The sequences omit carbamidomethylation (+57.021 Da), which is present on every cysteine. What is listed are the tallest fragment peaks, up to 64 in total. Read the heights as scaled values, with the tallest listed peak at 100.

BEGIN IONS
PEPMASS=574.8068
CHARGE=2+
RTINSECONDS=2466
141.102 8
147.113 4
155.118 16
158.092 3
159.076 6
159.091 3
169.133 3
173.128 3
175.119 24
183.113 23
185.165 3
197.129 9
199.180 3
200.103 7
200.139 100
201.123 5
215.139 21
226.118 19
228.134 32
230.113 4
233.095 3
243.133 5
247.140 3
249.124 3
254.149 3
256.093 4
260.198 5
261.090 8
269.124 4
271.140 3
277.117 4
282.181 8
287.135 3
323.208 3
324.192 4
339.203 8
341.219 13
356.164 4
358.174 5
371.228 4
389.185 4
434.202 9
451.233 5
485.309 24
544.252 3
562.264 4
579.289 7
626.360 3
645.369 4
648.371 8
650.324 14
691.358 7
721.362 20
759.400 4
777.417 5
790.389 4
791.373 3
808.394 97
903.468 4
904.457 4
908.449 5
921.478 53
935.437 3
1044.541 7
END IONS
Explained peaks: y1 +R = 175.12, y3 +FE = 451.23, y4 +Q = 579.29, y5 +A = 650.32, y6 +A = 721.36, y7 +S = 808.39, y8 +I = 921.48, b2 +NL = 228.13, b3 +I = 341.22, y1-NH3 = 158.09, y2-NH3 = 287.14, y3-NH3 = 434.20, y4-NH3 = 562.26, y7-H2O = 790.39, y7-NH3 = 791.37, y8-H2O = 903.47, y8-NH3 = 904.46, b3-H2O = 323.21, b3-NH3 = 324.19, a2 = 200.14, internal SA = 159.08, internal IS-CO = 173.13, internal IS-H2O = 183.11, internal AQ = 200.10, internal IS = 201.12, internal SAA = 230.11, internal FE-CO = 249.12, internal AAQ = 271.14, internal FE = 277.12, internal SAAQ = 358.17
Peptide: NLISAAQFER
ID confidence: 0.99
Modified residues: none
Elemental formula: C50H81N15O16
Precursor error: +0.4 ppm
Intensity explained: 67%
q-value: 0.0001
From protein: 2-oxoglutarate reductase (MMYC01_200719, A0A175WFT1)

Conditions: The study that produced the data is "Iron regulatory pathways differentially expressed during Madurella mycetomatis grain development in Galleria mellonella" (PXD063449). Sample: Madurella mycetomatis. Experimental condition: strain: MM55; material: mycelia; treatment: iron limitation; time: 7 days; medium: iron-deplete yeast nitrogen base with glucose and glutamine, pH 6.5; extract: SDS lysate, FASP tryptic digest. The protease here was trypsin. Which instrument and fragmentation? Q Exactive and HCD.